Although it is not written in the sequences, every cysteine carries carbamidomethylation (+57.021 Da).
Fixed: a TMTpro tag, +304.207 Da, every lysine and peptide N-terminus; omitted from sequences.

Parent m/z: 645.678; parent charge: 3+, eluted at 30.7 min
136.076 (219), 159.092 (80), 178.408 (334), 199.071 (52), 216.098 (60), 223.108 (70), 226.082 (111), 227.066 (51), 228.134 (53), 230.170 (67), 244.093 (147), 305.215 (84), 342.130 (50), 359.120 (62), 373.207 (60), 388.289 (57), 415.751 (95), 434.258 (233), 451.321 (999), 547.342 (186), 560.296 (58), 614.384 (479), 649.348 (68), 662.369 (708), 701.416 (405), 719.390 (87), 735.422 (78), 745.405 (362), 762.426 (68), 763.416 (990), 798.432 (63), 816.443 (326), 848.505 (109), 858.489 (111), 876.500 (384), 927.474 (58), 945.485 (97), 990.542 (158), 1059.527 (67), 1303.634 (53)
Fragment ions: 451.32 [y1+ +K] | 614.38 [y2+ +Y] | 701.42 [y3+ +S] | 816.44 [y4+ +D] | 945.49 [y5+ +E] | 1059.53 [y6+ +N] | 434.26 [b1+ +E] | 547.34 [b2+ +L] | 662.37 [b3+ +D] | 763.42 [b4+ +T] | 876.50 [b5+ +L] | 990.54 [b6+ +N] | 798.43 [y4-H2O+] | 927.47 [y5-H2O+] | 745.41 [b4-H2O+] | 858.49 [b5-H2O+] | 1303.63 [b9-H2O+] | 735.42 [a4+] | 848.51 [a5+] | 216.10 [NE-CO internal] | 226.08 [NE-H2O internal] | 228.13 [LN internal] | 244.09 [NE internal] | 359.12 [NED internal] | 136.08 [immonium Y] | 305.22 [intact tag]
First choice: ELDTLNEDSYK, probability 0.99
Explained intensity: 85%; Bond coverage: 10 of 10; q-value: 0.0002; Neutral mass: 1934.012 Da; Peptide ends: one end was not made by the enzyme; Stretches of unproven order: none

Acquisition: The sample was prepared from Homo sapiens. HCT116 NP-40 lysates treated 30 min with 1 mM metabolite or water, heated 48-58 °C, soluble fraction pooled, SP3 trypsin/LysC digestion, TMTpro labelling, basic RP fractionation (12 fractions), nanoLC-MS/MS on Orbitrap Fusion Lumos, HCD MS2. Recorded for this sample: strain: HCT116; material: cell lysate; extract: soluble fraction after 48-58 °C heat gradient; multiplexed treatments: water control, O-acetyl-ADP-ribose, ADP-ribose, nicotinamide, NAD, AMP (1 mM each). Digest: trypsin. Mass spectrometer Orbitrap Fusion Lumos, fragmentation HCD.